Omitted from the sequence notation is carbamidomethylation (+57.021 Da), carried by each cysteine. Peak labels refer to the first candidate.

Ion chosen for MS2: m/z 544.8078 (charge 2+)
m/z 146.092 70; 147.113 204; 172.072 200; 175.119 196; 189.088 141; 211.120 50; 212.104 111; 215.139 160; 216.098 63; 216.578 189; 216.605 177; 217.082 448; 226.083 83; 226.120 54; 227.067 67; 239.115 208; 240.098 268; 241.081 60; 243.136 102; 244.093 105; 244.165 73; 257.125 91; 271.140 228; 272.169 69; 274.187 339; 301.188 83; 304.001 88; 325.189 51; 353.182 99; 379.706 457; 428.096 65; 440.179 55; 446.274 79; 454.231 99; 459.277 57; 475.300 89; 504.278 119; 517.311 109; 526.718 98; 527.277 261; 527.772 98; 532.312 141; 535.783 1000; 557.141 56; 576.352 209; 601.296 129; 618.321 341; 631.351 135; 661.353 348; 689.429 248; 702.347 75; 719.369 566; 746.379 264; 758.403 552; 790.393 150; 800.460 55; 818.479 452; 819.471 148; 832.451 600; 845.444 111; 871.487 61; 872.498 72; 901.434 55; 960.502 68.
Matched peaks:
147.113 → y1+
475.300 → y4+
576.352 → y5+
689.429 → y6+
818.479 → y7+
459.277 → y8++
172.072 → b2+
271.140 → b3+
800.460 → y7-H2O+
Candidates:
  NGVELTATRK, probability 99%
Molecular formula: C45H81N15O16; Calculated monoisotopic mass: 1087.5986 Da; Precursor error: +2.3 ppm; Intensity explained: 15%; Backbone bonds with an ion: 6 of 9; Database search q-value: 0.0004; Species: Bos taurus; Order not fixed by the main ion series: N1-G2, A7-R9
Further peaks fit a co-eluting peptide: QDVDNASLAR/2 at m/z 544.77, with y1+ 175.119, b2+ 244.093, y4+ 446.274, y5+ 517.311, y6+ 631.351, y7+ 746.379, y8+ 845.444

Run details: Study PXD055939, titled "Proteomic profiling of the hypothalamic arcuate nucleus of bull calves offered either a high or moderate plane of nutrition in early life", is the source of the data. The origin of the sample is Bos taurus. Sample conditions: material: hypothalamic arcuate nucleus. The digestion used trypsin. Peptides were fragmented with HCD and the spectra were recorded on Q Exactive HF.